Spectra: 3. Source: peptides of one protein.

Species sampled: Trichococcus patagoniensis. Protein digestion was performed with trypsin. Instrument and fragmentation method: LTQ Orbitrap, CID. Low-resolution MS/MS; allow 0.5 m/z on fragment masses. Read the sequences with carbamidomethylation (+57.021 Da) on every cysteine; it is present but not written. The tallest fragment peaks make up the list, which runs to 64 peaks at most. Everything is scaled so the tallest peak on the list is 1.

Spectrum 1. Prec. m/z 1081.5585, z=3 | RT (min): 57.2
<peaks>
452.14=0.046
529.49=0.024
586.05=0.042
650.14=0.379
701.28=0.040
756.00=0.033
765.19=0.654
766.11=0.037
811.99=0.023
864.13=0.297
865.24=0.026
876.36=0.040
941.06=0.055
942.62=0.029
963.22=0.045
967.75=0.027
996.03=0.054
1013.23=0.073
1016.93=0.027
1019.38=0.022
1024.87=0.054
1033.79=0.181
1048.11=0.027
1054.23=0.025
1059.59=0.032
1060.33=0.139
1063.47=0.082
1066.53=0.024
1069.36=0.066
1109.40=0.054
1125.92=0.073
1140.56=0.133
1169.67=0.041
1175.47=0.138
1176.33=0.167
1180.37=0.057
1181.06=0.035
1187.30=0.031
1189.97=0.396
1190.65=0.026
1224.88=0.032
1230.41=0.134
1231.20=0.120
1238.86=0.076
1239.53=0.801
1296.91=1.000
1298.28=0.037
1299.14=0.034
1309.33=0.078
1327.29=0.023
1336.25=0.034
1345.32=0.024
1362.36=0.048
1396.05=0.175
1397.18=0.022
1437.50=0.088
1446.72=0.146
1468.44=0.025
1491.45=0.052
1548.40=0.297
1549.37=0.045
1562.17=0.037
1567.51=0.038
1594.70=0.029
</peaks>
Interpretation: TDQVKPSGTGESPLAVIAEWVNVVDPTTGM(+15.99)K, 0.99
Identified fragments: 452.14: y4, 650.14: y6, 765.19: y7, 864.13: y8, 963.22: y9, 1176.33: y11, 1362.36: y12, 1491.45: y13, 1187.30: b12, 1468.44: b15, 1567.51: b16, 876.36: b18++, 941.06: b19++, 1033.79: b20++, 1140.56: b22++, 1189.97: b23++, 1239.53: b24++, 1296.91: b25++, 1396.05: b27++, 1446.72: b28++, 1548.40: b30++, 1060.33: y10-NH3, 1230.41: b24-H2O++, 1437.50: b28-H2O++, 1063.47: y20-NH3++ or y20-H2O++, 766.11: y7 M+1, 865.24: y8 M+1

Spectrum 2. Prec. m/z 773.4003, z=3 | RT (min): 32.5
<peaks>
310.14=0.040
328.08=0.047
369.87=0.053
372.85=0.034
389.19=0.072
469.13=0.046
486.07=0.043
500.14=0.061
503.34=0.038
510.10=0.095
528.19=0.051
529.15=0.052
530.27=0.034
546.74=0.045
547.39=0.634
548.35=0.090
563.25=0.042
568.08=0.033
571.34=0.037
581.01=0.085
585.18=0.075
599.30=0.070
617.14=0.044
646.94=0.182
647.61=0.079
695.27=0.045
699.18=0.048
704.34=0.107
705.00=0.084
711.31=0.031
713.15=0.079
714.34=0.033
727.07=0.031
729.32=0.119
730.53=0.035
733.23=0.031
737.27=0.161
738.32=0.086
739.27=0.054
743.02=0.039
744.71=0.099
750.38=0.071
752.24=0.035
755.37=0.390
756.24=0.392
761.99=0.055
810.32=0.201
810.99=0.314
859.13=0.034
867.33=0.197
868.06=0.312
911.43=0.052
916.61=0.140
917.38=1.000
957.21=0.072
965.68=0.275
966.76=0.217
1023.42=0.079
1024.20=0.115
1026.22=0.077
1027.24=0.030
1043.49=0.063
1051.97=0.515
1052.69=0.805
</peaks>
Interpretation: SKGNVVNPDDIVERYGADTLR, 0.99
Identified fragments: 389.19: y3, 646.94: y11++, 704.34: y12++, 761.99: y13++, 810.32: y14++, 867.33: y15++, 917.38: y16++, 1051.97: y19++, 744.71: y20+++, 911.43: b9, 965.68: b18++

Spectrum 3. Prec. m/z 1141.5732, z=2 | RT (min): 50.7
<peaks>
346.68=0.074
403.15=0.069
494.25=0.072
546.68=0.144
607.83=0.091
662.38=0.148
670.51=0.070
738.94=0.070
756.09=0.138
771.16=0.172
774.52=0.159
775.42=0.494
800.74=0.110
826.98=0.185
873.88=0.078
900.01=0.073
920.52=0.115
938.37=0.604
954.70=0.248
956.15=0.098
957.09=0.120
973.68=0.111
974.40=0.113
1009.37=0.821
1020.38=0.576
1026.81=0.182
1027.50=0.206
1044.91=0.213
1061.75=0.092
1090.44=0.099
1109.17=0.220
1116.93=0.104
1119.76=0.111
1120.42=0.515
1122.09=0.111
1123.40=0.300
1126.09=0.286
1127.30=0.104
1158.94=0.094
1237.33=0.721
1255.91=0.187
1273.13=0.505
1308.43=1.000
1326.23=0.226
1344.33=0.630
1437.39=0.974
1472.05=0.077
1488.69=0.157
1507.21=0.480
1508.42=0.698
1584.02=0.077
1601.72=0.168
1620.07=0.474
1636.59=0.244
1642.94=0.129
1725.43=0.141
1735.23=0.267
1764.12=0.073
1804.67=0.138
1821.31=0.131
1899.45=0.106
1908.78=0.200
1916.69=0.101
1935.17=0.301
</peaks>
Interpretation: EIMSGQQAEAVEAYIDSISLK, 0.99
Identified fragments: 775.42: y7, 938.37: y8, 1009.37: y9, 1237.33: y11, 1308.43: y12, 1437.39: y13, 1508.42: y14, 1636.59: y15, 1908.78: y18, 954.70: y18++, 1020.38: y19++, 974.40: b9, 1273.13: b12, 1344.33: b13, 1507.21: b14, 873.88: y16-H2O++, 756.09: b7-H2O, 826.98: b8-H2O, 956.15: b9-H2O, 957.09: b9-NH3, 1326.23: b13-H2O, 1804.67: y17-NH3 or b17-H2O

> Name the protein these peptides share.
Leucine--tRNA ligase (leuS, A0A2T5IKM5).

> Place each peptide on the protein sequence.
EIMSGQQAEAVEAYIDSISLK (268-288), TDQVKPSGTGESPLAVIAEWVNVVDPTTGMK (452-482), SKGNVVNPDDIVERYGADTLR (580-600).

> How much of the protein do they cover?
Residues covered: 73; residues in the protein: 804; coverage: 9%.